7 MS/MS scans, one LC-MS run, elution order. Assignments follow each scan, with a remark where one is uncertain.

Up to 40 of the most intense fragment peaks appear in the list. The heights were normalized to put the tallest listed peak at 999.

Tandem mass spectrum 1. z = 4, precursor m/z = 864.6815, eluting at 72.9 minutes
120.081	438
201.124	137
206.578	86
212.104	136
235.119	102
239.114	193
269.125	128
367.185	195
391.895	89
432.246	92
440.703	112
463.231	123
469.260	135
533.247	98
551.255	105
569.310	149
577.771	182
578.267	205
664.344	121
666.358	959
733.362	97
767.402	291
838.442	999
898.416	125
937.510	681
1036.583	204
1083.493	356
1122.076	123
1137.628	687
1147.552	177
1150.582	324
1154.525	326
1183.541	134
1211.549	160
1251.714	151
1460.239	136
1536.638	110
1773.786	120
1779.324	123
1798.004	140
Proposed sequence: HTGPGTLSM[+15.9949]ANAGPNTNGSQFFITVVATPHLDGK with an M+2 precursor
Confidence: 90%
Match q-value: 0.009; Taxon: Candidatus Thiodictyon; Residues whose order the peaks leave open: H1-T2, G3-T6, S8-M9, A10-N11, P14-I23, L31-K34
Peak annotations: 120.081 is immonium F; 201.124 is int. LS; 212.104 is int. PN; 235.119 is int. PH; 239.114 is b2; 269.125 is int. GPN; 367.185 is b8-H2O++; 432.246 is y4; 440.703 is b9-H2O++; 463.231 is int. PHLD; 469.260 is y9++; 533.247 is b6-H2O; 551.255 is b6; 569.310 is y5; 577.771 is b12++; 578.267 is b12++ isotope; 664.344 is b7; 666.358 is y6; 733.362 is b8-H2O; 767.402 is y7; 838.442 is y8; 898.416 is b9; 937.510 is y9; 1036.583 is y10; 1083.493 is b11; 1122.076 is y21++; 1137.628 is y11; 1147.552 is b13-CH4SO; 1150.582 is y22++; 1154.525 is b12; 1211.549 is b13

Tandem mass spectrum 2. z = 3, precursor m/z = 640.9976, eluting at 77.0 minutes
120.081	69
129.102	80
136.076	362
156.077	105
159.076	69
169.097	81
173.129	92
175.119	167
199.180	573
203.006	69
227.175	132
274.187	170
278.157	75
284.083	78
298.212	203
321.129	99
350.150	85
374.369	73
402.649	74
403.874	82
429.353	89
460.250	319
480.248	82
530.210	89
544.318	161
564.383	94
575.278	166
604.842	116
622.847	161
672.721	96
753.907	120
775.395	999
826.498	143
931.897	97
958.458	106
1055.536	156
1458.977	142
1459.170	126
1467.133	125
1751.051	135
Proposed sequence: LIAIYDDNNISIDGEVR with an M+1 precursor
Confidence: 90%
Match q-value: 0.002; Taxon: Candidatus Thiodictyon; Residues whose order the peaks leave open: I4-I10, S11-I12, G14-E15
Peak annotations: 136.076 is immonium Y; 175.119 is y1; 199.180 is a2; 227.175 is b2; 274.187 is y2; 298.212 is b3; 460.250 is y4; 575.278 is y5; 775.395 is y7

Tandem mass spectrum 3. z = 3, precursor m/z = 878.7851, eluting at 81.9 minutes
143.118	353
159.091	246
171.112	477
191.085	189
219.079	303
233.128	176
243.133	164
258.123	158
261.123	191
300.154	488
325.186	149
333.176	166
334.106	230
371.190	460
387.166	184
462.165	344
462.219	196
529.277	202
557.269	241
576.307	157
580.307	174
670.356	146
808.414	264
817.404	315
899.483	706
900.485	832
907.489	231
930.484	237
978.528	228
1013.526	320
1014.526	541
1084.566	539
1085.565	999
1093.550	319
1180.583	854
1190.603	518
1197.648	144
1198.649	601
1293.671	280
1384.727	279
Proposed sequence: IELSTSQQTDINLPYITADQTGPK with an M+1 precursor
Confidence: 60%
Peak annotations: 243.133 is b2; 817.404 is y8; 930.484 is y9; 1093.550 is y10; 1190.603 is y11

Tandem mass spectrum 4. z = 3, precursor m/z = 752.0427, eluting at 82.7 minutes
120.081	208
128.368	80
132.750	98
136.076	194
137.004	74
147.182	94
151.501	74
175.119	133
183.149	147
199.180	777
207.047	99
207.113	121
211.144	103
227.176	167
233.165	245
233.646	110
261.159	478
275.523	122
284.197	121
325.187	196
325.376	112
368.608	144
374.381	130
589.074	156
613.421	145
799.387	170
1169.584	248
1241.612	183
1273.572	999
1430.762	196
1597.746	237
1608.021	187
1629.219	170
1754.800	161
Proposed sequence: ILGSVGEPINPEAWEWYHR with an M+1 precursor
Confidence: 85%
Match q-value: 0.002; Taxon: Candidatus Thiodictyon; Residues whose order the peaks leave open: S4-E7, P8-N10, P11-H18
Peak annotations: 136.076 is immonium Y; 175.119 is y1; 183.149 is int. PI-CO; 199.180 is a2; 211.144 is int. PI; 227.176 is b2; 284.197 is b3; 325.187 is int. PIN; 799.387 is y12++; 1273.572 is y9; 1597.746 is y12

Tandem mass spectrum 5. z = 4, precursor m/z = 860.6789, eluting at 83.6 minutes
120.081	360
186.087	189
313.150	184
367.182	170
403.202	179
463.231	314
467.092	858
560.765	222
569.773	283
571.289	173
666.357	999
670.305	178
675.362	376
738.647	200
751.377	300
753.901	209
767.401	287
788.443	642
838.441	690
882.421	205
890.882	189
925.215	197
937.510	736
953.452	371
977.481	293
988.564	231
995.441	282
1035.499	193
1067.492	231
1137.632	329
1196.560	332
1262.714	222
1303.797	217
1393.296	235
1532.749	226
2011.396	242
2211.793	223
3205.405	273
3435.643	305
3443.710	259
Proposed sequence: HTGPGTLSMANAGPNTNGSQFFITVVATPHLDGK with an M+2 precursor
Confidence: 50%
Lower-ranked matches: HTGPGTLSMANAGPNTN[+0.9840]GSQFFITVVATPHLDGK with an M+1 precursor - 30%; HTGPGTLSMANAGPN[+0.9840]TNGSQFFITVVATPHLDGK with an M+1 precursor - 5%
A deamidated peptide is hard to tell from a heavier isotope of the unmodified one.
Taxon: Candidatus Thiodictyon
Peak annotations, taking the likeliest candidate: 120.081 is immonium F; 186.087 is int. AN; 313.150 is int. PNT; 367.182 is b8-H2O++; 403.202 is int. LSMA; 463.231 is int. PHLD; 560.765 is b12-H2O++; 569.773 is b12++; 666.357 is y6; 751.377 is b8; 767.401 is y7; 838.441 is y8; 882.421 is b9; 937.510 is y9; 953.452 is b10; 1067.492 is b11; 1137.632 is y11

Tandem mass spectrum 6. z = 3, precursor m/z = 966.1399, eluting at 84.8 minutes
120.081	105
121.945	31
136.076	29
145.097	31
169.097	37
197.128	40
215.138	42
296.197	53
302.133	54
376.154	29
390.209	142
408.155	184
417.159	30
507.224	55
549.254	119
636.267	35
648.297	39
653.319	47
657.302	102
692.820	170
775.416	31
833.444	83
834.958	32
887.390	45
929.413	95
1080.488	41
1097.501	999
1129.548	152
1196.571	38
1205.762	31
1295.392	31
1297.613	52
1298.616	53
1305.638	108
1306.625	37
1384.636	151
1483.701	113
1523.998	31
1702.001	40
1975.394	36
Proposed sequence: TAEDYLGHPVTEAVITVPAYFNDSQR with an M+3 precursor
Confidence: 90%
Taxon: Candidatus Thiodictyon; Residues whose order the peaks leave open: T1-E3, Y5-H8, P9-E12, P18-A19, Y20-D23, S24-R26
Peak annotations: 120.081 is immonium F; 136.076 is immonium Y; 145.097 is a2; 169.097 is int. PA; 197.128 is int. PV; 215.138 is int. IT; 302.133 is b3; 390.209 is y3; 417.159 is b4; 549.254 is y9++; 648.297 is b12-H2O++; 657.302 is b12++; 692.820 is b13++; 887.390 is b8; 929.413 is y7; 1097.501 is y9; 1196.571 is y10; 1297.613 is y11; 1298.616 is y11 isotope; 1384.636 is b13; 1483.701 is b14

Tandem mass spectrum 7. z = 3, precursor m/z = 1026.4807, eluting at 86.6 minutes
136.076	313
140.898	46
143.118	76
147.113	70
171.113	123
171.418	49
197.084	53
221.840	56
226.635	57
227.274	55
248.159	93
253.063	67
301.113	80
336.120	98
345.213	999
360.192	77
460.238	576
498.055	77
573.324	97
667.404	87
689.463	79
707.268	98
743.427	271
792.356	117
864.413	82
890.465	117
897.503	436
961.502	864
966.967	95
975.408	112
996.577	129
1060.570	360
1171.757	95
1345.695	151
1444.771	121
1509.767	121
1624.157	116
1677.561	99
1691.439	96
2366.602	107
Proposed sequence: VAEGTGNYGYNAANGEYGDLVAM[+15.9949]GILDPTK with an M+1 precursor
Confidence: 85%
Lower-ranked matches: VAEGTGNYGYNAAN[+0.9840]GEYGDLVAM[+15.9949]GILDPTK - 5%
A deamidated peptide is hard to tell from a heavier isotope of the unmodified one.
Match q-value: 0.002; Taxon: Candidatus Thiodictyon; Residues whose order the peaks leave open: V1-A2, E3-Y8, G9-Y17, G18-L20, G24-I25
Peak annotations, taking the likeliest candidate: 136.076 is immonium Y; 143.118 is a2; 147.113 is y1; 171.113 is b2; 248.159 is y2; 301.113 is int. NGE; 336.120 is int. YGD; 345.213 is y3; 460.238 is y4; 573.324 is y5; 743.427 is y7; 792.356 is b8; 890.465 is y8; 897.503 is y9-CH4SO; 961.502 is y9; 966.967 is y19-H2O++; 996.577 is y10-CH4SO; 1060.570 is y10; 1345.695 is y13; 1444.771 is y14-CH4SO

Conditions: The sample was sourced from Candidatus Thiodictyon syntrophicum str. Cad16. Cell pellets lysed in sodium deoxycholate, sonicated, digested with iST kit; nanoLC C18 column, Q Exactive DDA, label-free quantification with MaxQuant. Sample details: strain: Cad16T; genome: GCA_002813775.1; material: cells from in situ dialysis bag culture; medium: autotrophic Pfennig's medium II; setting: Lake Cadagno chemocline, in situ. Digestion enzyme: trypsin. MS2 spectra: HCD, acquired on Q Exactive.